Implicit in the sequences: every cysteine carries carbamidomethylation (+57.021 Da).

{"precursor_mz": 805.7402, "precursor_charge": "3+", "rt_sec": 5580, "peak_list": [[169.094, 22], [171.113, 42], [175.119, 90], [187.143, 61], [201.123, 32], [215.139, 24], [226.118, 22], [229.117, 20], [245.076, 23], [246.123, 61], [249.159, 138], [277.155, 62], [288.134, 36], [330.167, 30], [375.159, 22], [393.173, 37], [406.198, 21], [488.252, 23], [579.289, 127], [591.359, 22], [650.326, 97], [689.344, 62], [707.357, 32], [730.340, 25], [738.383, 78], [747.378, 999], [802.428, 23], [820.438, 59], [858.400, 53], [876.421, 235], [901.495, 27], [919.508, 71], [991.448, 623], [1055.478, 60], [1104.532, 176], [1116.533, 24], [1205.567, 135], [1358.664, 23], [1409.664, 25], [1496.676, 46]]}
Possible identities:
* LYETSLLVSGFTIDEPAGFAER	99%
Modified residues: none
Formula: C110H167N25O36
Mass error: -0.7 ppm
Protein match: Histidine kinase/HSP90-like ATPase domain-containing protein (SMACR_04445, A0A8S8ZWW4)
Protein's organism: Sordaria macrospora
Specificity: one end was not made by the enzyme
Labelled peaks:
  175.119 y_1
  187.143 internal-TI-CO
  201.123 internal-SL
  215.139 internal-TI
  226.118 internal-PAG
  229.117 internal-ID
  245.076 internal-DE
  249.159 a_2
  277.155 b_2
  330.167 internal-TID
  406.198 b_3
  579.289 y_5
  650.326 y_6
  689.344 b_6-H2O
  707.357 b_6
  747.378 y_7
  802.428 b_7-H2O
  820.438 b_7
  858.400 y_8-H2O
  876.421 y_8
  901.495 b_8-H2O
  919.508 b_8
  991.448 y_9
  1104.532 y_10
  1205.567 y_11
  1409.664 y_13

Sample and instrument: The biological material was derived from Sordaria macrospora. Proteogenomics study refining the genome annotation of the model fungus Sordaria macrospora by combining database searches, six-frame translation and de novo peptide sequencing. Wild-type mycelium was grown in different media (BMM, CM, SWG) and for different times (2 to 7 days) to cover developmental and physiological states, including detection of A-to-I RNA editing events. Conditions of this sample: strain: R19027 (wild type); genotype: wild type; genome: PRJNA391581; material: mycelium; time: 7 days; medium: BMM liquid medium; method: trypsin digestion, pH 8. Enzymatic digestion was performed using trypsin.